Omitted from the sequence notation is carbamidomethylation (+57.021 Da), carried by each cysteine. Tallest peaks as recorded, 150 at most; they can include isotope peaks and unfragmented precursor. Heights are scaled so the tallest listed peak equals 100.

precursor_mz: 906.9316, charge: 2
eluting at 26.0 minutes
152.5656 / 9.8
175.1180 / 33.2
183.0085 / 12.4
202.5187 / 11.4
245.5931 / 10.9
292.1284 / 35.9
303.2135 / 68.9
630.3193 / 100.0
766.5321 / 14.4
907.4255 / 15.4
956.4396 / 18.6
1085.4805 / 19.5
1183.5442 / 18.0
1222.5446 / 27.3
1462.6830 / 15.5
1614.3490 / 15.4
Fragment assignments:
y5 630.3193
y2 303.2135
b2 292.1284
y1 175.1180
y10 1222.5446
y9 1085.4805
y8 956.4396
b10 1183.5442
Proposed peptides:
1. YQVSIHENPDPDDKR [99%]
PTMs: none; Calculated monoisotopic mass: 1811.8438 Da; Matched intensity: 75%; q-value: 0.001; Measured neutral mass: 1811.849 Da

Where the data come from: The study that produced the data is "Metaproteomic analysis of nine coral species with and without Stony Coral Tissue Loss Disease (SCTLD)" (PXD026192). Sample conditions: organism: Dichocoenia stokesii; material: coral nubbin (tissue with skeleton). The digestion used trypsin. Instrument: Orbitrap Fusion Lumos.